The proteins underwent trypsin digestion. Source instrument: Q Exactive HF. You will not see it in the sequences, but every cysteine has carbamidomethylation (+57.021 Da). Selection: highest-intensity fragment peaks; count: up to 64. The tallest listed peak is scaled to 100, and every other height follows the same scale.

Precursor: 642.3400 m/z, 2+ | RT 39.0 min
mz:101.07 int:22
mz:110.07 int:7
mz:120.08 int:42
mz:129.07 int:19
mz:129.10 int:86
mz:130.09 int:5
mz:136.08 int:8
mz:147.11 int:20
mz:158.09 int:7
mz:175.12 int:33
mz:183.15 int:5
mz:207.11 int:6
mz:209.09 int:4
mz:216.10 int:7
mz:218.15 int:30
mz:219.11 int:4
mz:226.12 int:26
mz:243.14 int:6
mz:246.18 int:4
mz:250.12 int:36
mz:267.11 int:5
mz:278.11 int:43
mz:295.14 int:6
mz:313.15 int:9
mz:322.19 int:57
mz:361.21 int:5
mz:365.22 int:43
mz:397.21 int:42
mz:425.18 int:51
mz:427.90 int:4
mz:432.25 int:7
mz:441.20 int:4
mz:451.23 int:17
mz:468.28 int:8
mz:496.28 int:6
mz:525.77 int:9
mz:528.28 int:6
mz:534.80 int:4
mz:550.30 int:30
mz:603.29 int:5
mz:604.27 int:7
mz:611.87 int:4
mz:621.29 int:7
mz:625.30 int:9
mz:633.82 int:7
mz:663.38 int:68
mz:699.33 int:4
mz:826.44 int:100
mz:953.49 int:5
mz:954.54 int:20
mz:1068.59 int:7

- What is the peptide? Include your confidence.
  GASNKYLVEFR
Confidence in the match: confident

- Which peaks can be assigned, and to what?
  {"y(6)": 826.44, "y(5)": 663.38, "y(2)": 322.19, "imm(F)": 120.08, "y(1)": 175.12, "y(4)": 550.30, "a(2)": 101.07, "y(7)": 954.54, "b(2)": 129.07, "y(3)": 451.23, "imm(Y)": 136.08, "y(1)-NH3": 158.09, "b(3)": 216.10, "b(6)-NH3": 604.27, "b(6)": 621.29, "y(8)": 1068.59, "precursor-NH3++": 633.82, "int NK": 243.14, "b(6)-H2O": 603.29, "b(5)-NH3": 441.20, "y(8)++": 534.80}

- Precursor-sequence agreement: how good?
  Referenced to the computed m/z of 642.3408, the error is -1.2 ppm.

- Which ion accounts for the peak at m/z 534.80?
  m/z 534.80 represents y(8)++, namely the last 8 residues (NKYLVEFR), charge 2+.

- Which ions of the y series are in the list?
  y1, y2, y3, y4, y5, y6, y7 and y8.